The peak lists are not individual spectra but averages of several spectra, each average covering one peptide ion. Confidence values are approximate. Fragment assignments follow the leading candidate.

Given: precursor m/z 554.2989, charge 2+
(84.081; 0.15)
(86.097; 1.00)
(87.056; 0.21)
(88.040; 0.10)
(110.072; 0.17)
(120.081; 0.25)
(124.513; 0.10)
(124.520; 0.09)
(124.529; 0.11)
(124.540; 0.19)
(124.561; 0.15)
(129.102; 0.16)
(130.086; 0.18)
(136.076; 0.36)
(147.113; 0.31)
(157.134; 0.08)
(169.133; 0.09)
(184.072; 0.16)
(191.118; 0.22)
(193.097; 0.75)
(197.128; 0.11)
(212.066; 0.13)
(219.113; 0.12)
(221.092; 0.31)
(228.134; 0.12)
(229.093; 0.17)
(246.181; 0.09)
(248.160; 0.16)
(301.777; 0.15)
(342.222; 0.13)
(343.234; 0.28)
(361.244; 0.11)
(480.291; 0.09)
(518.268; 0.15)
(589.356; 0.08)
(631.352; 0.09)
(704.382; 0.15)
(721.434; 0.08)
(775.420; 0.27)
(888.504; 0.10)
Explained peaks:
84.081 → imm. K-NH3
86.097 → imm. L/I
87.056 → a1
110.072 → imm. H
129.102 → y1-H2O
130.086 → y1-NH3
147.113 → y1
212.066 → b2-NH3
229.093 → b2
246.181 → y2
343.234 → y3
480.291 → y4
721.434 → y6
Candidates, best first:
1. NNGTLQHPVK: 0.99
Modified residues: none | Theoretical neutral mass: 1106.5833 Da | Cleavages seen: 6 of 9 | Source protein: Small ribosomal subunit protein uS5 (rpsE, P0A7W1) | Taxon: Escherichia coli | Residues the ladder does not order: G3-T4, L5-Q6

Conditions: The sample derives from Escherichia coli. Fragment ions were generated by HCD.